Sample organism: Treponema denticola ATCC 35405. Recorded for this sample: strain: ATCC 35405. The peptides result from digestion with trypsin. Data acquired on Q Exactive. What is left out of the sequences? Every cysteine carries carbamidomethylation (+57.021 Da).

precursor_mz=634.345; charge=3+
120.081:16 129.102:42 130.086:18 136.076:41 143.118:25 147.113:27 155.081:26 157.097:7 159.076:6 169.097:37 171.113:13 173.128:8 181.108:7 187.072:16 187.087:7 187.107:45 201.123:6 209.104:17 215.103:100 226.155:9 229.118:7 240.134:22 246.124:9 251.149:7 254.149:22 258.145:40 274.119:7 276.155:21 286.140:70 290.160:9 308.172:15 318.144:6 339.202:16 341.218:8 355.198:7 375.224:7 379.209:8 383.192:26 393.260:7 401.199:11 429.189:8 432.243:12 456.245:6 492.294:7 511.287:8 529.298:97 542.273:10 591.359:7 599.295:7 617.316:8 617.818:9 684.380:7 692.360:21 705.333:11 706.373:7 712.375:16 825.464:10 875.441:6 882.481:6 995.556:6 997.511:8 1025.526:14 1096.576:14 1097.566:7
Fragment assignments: 129.10 -> y1-H2O; 130.09 -> y1-NH3; 136.08 -> Imm-Y; 143.12 -> int AV-CO; 147.11 -> y1; 155.08 -> int PG; 157.10 -> int GV; 159.08 -> int DA-CO; 171.11 -> int AV; 181.11 -> int HA-CO; 187.07 -> int DA; 187.11 -> a2; 201.12 -> int VE-CO; 209.10 -> int HA; 215.10 -> b2; 229.12 -> int VE; 251.15 -> int LH; 254.15 -> int PGV; 258.15 -> a3; 276.16 -> y2; 286.14 -> b3; 308.17 -> int GLH; 318.14 -> int YPG; 341.22 -> int AVIG; 375.22 -> y3; 379.21 -> int GLHA; 383.19 -> int PGVE; 429.19 -> int HAGY; 432.24 -> y4; 511.29 -> y5-H2O; 529.30 -> y5; 617.32 -> y11^2; 617.82 -> y11^2+i; 692.36 -> y6; 1025.53 -> y9; 1096.58 -> b11
Likeliest peptide: VDAVIGLHAGYIYPGVEK - very strong
Monoisotopic mass: 1900.0094 Da | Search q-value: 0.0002 | From protein: Amidohydrolase family protein (TDE_0146, Q73RE3) | Position in protein: 157-174 | Species: Treponema denticola | Stretches of unproven order: V1-D2, V4-L7, H8-A9, G10-Y11